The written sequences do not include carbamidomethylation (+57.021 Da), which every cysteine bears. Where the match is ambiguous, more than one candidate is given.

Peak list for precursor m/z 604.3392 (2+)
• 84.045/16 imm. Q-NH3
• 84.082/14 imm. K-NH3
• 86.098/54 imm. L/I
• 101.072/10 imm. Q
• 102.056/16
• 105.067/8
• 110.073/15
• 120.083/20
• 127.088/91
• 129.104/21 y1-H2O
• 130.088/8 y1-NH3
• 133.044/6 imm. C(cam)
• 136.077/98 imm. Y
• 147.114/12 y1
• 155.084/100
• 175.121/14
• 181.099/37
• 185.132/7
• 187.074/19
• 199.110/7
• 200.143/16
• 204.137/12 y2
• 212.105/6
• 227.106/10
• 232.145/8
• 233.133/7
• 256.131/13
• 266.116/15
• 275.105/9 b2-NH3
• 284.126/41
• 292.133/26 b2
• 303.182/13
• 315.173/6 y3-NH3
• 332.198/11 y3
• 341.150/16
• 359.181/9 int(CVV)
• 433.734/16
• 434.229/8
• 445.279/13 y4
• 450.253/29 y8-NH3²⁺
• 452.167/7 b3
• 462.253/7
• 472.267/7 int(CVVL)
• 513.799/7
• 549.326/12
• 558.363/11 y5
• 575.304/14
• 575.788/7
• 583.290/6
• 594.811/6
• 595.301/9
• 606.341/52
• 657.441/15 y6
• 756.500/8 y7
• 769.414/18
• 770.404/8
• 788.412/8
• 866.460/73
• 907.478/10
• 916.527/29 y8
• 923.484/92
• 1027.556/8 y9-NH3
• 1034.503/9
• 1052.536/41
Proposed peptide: YQCVVLLQGK - 0.99
Modified residues: only the fixed ones
Theoretical neutral mass: 1206.6431 Da
Mass error: +17.2 ppm
Intensity explained: 33%
Organism: Homo sapiens
Termini: one end was not made by the enzyme
Order not fixed by the main ion series: Y1-Q2

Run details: The sample was taken from Homo sapiens. Experimental condition: strain: HK-2; material: cells. The proteins were cleaved with trypsin. The mass spectrometer used was Q Exactive, with HCD as the fragmentation method.